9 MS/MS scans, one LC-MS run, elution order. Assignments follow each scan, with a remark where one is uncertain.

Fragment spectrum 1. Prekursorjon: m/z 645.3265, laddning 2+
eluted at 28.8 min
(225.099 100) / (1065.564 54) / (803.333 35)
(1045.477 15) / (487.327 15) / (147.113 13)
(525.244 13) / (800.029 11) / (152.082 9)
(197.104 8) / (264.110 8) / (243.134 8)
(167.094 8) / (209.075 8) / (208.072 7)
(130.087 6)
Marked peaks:
m/z 147.113: y1
m/z 487.327: y4
m/z 1065.564: y9
m/z 225.099: b2
m/z 525.244: b5
m/z 803.333: b7
m/z 130.087: y1-NH3
m/z 197.104: a2
Assignment: SHSGK[+27.9949]YDLQVK [tentative, 40%]

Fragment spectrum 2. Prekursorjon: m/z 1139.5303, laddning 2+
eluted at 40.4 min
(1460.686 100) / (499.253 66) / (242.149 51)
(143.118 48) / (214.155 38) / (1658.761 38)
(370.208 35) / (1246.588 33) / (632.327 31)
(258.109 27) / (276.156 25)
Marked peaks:
m/z 276.156: y2
m/z 632.327: y5
m/z 1246.588: y10
m/z 1460.686: y12
m/z 242.149: b2
m/z 370.208: b3
m/z 499.253: b4
m/z 143.118: a1
m/z 214.155: a2
m/z 258.109: QE internal
Assignment: [+57.0215]-LAQESTMDVENDKQQLDEK [tentative, 40%]

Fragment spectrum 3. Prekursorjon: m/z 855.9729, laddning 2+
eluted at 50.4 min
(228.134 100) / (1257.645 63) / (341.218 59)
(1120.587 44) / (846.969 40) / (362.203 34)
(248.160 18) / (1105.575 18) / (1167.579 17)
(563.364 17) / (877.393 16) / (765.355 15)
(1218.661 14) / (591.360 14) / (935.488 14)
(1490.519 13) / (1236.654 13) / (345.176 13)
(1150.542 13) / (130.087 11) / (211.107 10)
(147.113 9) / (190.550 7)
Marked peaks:
m/z 147.113: y1
m/z 248.160: y2
m/z 362.203: y3
m/z 1120.587: y10
m/z 1257.645: y11
m/z 228.134: b2
m/z 341.218: b3
m/z 591.360: b5
m/z 935.488: b8
m/z 1236.654: b11
m/z 130.087: y1-NH3
m/z 345.176: y3-NH3
m/z 211.107: b2-NH3
m/z 563.364: a5
m/z 846.969: precursor-H2O++
Assignment: VQLLHTQN[+0.9840]TSLINTK [fairly confident, 90%] / VQLLHTQ[+0.9840]NTSLINTK [doubtful, 10%]
The site of the modification is ambiguous.
Molecular formula: C74H127N21O25
Monoisotopic mass: 1709.9312 Da
Intensity explained: 80%

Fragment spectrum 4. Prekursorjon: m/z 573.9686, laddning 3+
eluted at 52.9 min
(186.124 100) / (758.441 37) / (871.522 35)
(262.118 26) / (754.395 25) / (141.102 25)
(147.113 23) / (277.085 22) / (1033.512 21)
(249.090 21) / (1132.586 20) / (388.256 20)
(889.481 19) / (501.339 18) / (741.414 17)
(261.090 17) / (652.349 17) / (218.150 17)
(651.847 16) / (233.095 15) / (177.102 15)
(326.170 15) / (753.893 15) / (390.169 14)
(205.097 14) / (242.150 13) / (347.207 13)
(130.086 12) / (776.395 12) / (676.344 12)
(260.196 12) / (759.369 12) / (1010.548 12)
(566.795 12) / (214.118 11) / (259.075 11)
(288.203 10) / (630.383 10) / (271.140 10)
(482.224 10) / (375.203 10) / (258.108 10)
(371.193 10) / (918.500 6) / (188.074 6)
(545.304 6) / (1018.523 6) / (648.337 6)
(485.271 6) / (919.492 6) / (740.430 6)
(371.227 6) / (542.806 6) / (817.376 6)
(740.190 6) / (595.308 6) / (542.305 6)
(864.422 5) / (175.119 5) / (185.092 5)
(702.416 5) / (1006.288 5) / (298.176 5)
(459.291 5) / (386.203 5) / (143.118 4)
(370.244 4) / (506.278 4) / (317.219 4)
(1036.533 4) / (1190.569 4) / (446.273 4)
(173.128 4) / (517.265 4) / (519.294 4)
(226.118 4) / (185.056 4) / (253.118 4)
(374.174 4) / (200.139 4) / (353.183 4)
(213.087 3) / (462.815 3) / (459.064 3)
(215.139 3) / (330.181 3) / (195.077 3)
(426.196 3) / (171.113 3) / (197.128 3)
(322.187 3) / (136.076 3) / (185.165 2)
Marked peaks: no ion series assigned
Assignment: unassigned

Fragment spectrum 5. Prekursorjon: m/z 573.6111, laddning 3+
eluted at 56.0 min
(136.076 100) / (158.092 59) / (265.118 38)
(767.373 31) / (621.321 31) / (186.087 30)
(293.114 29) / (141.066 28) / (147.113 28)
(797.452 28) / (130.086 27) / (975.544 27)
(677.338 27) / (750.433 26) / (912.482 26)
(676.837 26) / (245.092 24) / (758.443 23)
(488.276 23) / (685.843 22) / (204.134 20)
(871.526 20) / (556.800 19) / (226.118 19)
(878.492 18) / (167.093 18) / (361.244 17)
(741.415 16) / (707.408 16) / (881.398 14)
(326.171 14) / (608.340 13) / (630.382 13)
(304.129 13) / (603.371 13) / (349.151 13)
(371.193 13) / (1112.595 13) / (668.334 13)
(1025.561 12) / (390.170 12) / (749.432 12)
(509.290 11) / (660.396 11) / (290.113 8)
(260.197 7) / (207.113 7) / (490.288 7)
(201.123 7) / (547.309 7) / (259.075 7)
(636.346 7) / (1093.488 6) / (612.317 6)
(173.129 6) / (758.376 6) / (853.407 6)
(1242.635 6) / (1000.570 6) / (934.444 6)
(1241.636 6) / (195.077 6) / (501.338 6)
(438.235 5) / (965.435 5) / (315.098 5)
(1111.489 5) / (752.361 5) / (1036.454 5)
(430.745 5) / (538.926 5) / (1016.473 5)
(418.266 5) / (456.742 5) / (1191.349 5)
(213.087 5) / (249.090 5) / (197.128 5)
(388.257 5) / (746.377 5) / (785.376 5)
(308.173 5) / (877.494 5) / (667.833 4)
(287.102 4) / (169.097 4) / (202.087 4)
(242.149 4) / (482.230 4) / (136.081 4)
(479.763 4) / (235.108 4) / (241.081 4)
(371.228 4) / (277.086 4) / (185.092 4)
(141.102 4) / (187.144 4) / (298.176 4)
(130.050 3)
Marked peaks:
m/z 147.113: y1
m/z 260.197: y2
m/z 361.244: y3
m/z 490.288: y4
m/z 603.371: y5
m/z 797.452: y6
m/z 912.482: y7
m/z 456.742: y7++
m/z 1025.561: y8
m/z 1112.595: y9
m/z 556.800: y9++
m/z 1241.636: y10
m/z 621.321: y10++
m/z 685.843: y11++
m/z 767.373: y12++
m/z 186.087: b2
m/z 349.151: b3
m/z 130.086: y1-NH3
m/z 612.317: y10-H2O++
m/z 676.837: y11-H2O++
m/z 758.376: y12-H2O++
m/z 158.092: a2
m/z 173.129: SL-CO internal
m/z 201.123: SL internal
m/z 207.113: AY-CO internal
m/z 235.108: AY internal
m/z 265.118: YE-CO internal
m/z 293.114: YE internal
m/z 308.173: H[+57.0215]L internal
m/z 136.076: Imm-Y
m/z 677.338: y11-H2O++ iso1
m/z 1242.635: y10 iso1
Assignment: NAYEESLDH[+57.0215]LETLK [leaning, 65%] / NAYEESLDHLE[+57.0215]TLK [doubtful, 10%]
The site of the modification is ambiguous.

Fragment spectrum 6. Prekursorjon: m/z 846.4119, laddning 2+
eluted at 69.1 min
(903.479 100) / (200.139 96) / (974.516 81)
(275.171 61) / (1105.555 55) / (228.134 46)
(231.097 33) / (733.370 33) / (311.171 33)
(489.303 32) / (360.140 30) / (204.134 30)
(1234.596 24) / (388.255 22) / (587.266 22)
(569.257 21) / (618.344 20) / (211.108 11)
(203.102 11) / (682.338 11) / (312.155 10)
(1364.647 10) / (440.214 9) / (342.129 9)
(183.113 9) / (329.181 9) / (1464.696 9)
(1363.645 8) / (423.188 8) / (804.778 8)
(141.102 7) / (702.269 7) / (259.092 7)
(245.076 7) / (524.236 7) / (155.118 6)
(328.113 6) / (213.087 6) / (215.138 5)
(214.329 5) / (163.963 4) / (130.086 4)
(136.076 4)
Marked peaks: no ion series assigned
Assignment: no confident match

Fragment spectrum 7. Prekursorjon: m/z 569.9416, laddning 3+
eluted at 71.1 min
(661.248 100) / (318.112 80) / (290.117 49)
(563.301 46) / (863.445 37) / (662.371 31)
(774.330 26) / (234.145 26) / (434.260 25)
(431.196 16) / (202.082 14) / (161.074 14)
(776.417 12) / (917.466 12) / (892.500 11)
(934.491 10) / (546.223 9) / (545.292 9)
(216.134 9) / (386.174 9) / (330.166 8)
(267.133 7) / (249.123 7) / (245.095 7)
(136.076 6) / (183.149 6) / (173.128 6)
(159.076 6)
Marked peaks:
m/z 234.145: y2
m/z 434.260: y4
m/z 563.301: y5
m/z 662.371: y6
m/z 776.417: y7
m/z 863.445: y8
m/z 934.491: y9
m/z 318.112: b2
m/z 431.196: b3
m/z 546.223: b4
m/z 661.248: b5
m/z 774.330: b6
m/z 216.134: y2-H2O
m/z 545.292: y5-H2O
m/z 917.466: y9-NH3
m/z 161.074: a1
m/z 290.117: a2
m/z 159.076: AS internal
m/z 202.082: SN internal
m/z 330.166: VET internal
Assignment: [+57.0215]-MEIDDLASNVETVSK [leaning, 70%]

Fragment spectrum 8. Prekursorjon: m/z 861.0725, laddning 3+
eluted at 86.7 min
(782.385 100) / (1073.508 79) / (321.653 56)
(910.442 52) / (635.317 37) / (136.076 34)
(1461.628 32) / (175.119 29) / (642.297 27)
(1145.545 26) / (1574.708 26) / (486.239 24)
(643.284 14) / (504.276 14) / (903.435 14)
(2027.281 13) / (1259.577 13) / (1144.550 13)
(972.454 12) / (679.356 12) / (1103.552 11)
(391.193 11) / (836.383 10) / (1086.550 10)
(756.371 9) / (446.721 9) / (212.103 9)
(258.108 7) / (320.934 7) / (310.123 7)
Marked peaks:
m/z 175.119: y1
m/z 391.193: y3
m/z 504.276: y4
m/z 635.317: y5
m/z 782.385: y6
m/z 910.442: y7
m/z 1073.508: y8
m/z 1144.550: y9
m/z 1259.577: y10
m/z 1461.628: y12
m/z 1574.708: y13
m/z 258.108: b2
m/z 836.383: b15++
m/z 446.721: y7-H2O++
m/z 642.297: b6-H2O
m/z 643.284: b6-NH3
m/z 321.653: b6-H2O++
m/z 756.371: b7-NH3
m/z 903.435: b8-NH3
m/z 1103.552: b10-NH3
m/z 679.356: PPHIFS internal
m/z 136.076: Imm-Y
Assignment: QEAPPHIFSISDN[+0.9840]AYQFMLTDR [confident, 98%]
Molecular formula: C115H169N29O37S
Monoisotopic mass: 2580.1955 Da
Intensity explained: 85%
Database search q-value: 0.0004

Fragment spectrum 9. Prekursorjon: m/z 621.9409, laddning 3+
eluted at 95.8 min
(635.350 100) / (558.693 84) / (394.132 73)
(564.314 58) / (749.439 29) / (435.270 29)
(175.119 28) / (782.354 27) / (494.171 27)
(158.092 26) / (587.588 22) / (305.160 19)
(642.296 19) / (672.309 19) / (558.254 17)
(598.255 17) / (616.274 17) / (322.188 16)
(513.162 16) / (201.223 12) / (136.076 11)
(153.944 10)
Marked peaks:
m/z 175.119: y1
m/z 322.188: y2
m/z 435.270: y3
m/z 564.314: y4
m/z 635.350: y5
m/z 558.254: y9++
m/z 672.309: y11++
m/z 782.354: y13++
m/z 305.160: y2-NH3
m/z 158.092: a2
m/z 136.076: Imm-Y
Assignment: NADGYIDAEELAEIFR plus a calcium ion in place of two protons (+37.947 Da), site not determined [fairly confident, 90%]

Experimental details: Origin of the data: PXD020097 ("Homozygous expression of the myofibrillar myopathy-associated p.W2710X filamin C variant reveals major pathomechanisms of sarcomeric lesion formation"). The sample comes from Mus musculus. Sample conditions: material: soleus muscle fiber sarcoplasm, laser-microdissected; extract: tryptic digest. The protease used was trypsin. Instrument of acquisition: Q Exactive.